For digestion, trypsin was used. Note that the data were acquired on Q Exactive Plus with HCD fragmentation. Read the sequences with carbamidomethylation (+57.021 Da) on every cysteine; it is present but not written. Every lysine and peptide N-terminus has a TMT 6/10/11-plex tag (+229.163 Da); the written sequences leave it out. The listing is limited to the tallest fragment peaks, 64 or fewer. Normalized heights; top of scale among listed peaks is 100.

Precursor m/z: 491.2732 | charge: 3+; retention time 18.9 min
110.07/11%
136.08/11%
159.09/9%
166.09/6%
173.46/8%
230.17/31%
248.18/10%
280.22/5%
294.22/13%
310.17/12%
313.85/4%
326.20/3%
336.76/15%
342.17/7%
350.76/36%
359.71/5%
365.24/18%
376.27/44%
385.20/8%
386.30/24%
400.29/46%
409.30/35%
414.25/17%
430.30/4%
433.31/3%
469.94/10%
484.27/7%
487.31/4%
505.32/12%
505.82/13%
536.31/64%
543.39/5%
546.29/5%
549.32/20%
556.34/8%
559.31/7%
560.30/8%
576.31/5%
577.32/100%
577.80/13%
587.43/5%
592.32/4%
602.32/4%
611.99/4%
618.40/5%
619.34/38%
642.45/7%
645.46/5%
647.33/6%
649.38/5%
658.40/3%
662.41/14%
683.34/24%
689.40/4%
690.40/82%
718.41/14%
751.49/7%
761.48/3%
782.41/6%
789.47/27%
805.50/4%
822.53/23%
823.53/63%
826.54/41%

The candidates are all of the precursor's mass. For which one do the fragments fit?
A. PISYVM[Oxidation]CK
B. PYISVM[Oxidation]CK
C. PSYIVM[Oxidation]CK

Answer: C (PSYIVM[Oxidation]CK).

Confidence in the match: firm, 99%
Peak assignments: 376.27 = y(1), 536.31 = y(2), 683.34 = y(3), 342.17 = y(3)^2, 782.41 = y(4), 414.25 = b(2), 577.32 = b(3), 690.40 = b(4), 789.47 = b(5), 619.34 = y(3)-CH4SO, 310.17 = y(3)-CH4SO^2, 718.41 = y(4)-CH4SO, 559.31 = b(3)-H2O, 549.32 = a(3), 662.41 = a(4), 761.48 = a(5), 469.94 = prec-CH4SO^3, 136.08 = immonium Y, 230.17 = whole tag